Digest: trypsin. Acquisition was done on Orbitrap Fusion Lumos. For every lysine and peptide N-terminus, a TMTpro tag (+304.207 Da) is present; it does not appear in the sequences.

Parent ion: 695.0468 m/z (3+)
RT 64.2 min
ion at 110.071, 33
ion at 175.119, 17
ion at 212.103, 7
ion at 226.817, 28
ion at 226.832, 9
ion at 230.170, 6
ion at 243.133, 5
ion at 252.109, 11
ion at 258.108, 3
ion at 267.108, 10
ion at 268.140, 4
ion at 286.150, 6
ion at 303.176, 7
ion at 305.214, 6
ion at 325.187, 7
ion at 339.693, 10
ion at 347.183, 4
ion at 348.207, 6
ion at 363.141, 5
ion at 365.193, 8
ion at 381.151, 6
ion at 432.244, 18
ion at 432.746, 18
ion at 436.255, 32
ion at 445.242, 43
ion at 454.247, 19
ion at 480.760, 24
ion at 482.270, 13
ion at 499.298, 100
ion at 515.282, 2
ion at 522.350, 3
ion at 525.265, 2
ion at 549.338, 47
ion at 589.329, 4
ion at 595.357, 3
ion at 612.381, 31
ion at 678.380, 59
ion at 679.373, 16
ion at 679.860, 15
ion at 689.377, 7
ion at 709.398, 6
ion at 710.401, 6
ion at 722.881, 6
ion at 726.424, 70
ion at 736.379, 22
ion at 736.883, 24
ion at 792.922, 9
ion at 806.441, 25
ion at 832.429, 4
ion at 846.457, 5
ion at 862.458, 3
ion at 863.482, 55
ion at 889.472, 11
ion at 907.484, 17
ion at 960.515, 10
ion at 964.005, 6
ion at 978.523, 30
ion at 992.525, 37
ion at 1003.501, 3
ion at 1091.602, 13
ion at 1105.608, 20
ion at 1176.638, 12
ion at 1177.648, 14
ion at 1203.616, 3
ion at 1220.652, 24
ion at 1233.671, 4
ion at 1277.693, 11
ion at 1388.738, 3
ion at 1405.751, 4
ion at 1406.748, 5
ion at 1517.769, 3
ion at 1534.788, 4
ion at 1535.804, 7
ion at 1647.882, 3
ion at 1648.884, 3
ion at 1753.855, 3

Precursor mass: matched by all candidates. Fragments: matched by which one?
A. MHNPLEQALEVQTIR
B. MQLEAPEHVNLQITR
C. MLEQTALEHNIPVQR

Option: C; peptide: MLEQTALEHNIPVQR.

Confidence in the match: very strong, 99%
Fragment matches:
110.071: Imm-H
175.119: y1
243.133: internal-LE
252.109: internal-HN
258.108: internal-EQ
267.108: internal-EH
286.150: y2-NH3
303.176: y2
305.214: whole tag
325.187: internal-NIP
363.141: internal-EHN-H2O
365.193: internal-HNI
381.151: internal-EHN
432.244: y7^2
432.746: y7^2 iso1
436.255: b1
482.270: y4-NH3
499.298: y4
549.338: b2
595.357: y5-NH3
612.381: y5
678.380: b3
689.377: parent-NH3^3
709.398: y6-NH3
726.424: y6
736.379: b10^2
736.883: b10^2 iso1
792.922: b11^2
806.441: b4
846.457: y7-NH3
863.482: y7
889.472: b5-H2O
907.484: b5
960.515: b6-H2O
978.523: b6
992.525: y8
1091.602: b7
1105.608: y9
1176.638: y10
1177.648: y10 iso1
1203.616: b8-NH3
1220.652: b8
1277.693: y11
1405.751: y12
1406.748: y12 iso1
1517.769: y13-NH3
1534.788: y13
1535.804: y13 iso1
1647.882: y14
1648.884: y14 iso1